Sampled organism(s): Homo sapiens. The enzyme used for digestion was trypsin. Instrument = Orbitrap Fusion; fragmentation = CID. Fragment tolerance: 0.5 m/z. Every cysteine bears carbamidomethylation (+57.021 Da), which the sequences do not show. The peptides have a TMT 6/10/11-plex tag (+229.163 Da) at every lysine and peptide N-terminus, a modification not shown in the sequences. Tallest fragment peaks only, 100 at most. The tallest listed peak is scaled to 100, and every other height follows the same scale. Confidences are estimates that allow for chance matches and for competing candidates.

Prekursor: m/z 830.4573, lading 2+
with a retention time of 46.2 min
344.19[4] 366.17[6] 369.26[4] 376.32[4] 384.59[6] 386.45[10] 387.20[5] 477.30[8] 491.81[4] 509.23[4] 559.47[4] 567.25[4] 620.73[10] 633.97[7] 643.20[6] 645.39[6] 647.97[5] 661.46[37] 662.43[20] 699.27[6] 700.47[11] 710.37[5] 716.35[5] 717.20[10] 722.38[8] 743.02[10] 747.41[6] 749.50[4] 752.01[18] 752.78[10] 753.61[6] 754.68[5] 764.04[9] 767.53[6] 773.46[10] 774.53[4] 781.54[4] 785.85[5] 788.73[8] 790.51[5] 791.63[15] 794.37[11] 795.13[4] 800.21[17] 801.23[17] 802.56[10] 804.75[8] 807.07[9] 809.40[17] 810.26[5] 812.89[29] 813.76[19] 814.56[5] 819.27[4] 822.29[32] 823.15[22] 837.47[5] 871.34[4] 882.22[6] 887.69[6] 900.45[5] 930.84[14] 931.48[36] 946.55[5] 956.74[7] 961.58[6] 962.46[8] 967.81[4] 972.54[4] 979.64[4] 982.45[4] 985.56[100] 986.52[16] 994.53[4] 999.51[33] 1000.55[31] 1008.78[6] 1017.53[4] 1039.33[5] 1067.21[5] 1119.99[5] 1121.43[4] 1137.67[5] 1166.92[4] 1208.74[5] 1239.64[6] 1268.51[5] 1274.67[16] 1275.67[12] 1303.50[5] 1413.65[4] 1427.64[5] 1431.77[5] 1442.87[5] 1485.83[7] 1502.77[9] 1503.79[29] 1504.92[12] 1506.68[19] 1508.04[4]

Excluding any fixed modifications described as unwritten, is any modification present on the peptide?
Modifications to report: none.

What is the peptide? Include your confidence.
{"RPSEGNEPSTK": "good"}

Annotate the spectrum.
y1: 376.32
b1: 386.45
y2: 477.30
y4: 661.46
y4 M+1: 662.43
b4: 699.27
y5-NH3: 773.46
y5-NH3 M+1: 774.53
y5: 790.51
precursor-NH3^2: 822.29
y7: 961.58
b7-NH3: 982.45
b7: 999.51
y10: 1274.67
y10 M+1: 1275.67